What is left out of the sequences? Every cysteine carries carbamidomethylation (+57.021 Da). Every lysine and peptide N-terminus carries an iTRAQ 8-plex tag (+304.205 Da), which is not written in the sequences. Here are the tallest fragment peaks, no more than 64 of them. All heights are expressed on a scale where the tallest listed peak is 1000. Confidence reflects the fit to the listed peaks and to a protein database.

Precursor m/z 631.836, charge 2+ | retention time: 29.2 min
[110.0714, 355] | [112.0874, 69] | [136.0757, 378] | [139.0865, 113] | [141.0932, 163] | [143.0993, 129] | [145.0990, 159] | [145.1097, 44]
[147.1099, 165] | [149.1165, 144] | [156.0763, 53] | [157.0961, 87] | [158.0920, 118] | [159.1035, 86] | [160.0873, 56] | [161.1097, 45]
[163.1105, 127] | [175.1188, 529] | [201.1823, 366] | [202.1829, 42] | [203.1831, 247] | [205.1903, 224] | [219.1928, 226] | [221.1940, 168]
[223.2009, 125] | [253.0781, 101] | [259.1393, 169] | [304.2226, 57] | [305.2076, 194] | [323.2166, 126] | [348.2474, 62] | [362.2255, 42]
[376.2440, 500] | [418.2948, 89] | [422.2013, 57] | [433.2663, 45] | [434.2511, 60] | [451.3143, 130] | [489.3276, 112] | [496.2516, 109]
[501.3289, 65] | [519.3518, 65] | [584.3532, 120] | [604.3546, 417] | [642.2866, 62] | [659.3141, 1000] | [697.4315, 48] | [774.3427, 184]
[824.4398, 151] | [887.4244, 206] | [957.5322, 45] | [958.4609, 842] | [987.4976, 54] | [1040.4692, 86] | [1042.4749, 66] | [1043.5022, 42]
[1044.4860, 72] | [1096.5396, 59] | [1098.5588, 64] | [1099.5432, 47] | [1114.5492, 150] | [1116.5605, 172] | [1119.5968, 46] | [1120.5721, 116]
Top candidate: AIDYGYTR (firm, 99%)
Share of listed intensity explained: 40% | Backbone bonds with an ion: 7 of 7 | Order not fixed by the main ion series: none
Peak identities:
175.1188: y1+
496.2516: y4+
659.3141: y5+
774.3427: y6+
887.4244: y7+
376.2440: b1+
489.3276: b2+
604.3546: b3+
824.4398: b5+
987.4976: b6+
158.0920: y1-NH3+
259.1393: y2-NH3+
422.2013: y3-NH3+
642.2866: y5-NH3+
112.0874: imm R-NH3
136.0757: imm Y

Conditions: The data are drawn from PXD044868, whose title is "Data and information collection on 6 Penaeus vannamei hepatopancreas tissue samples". Sample origin: Penaeus vannamei. The digesting enzyme was trypsin. Data acquired on Q Exactive HF.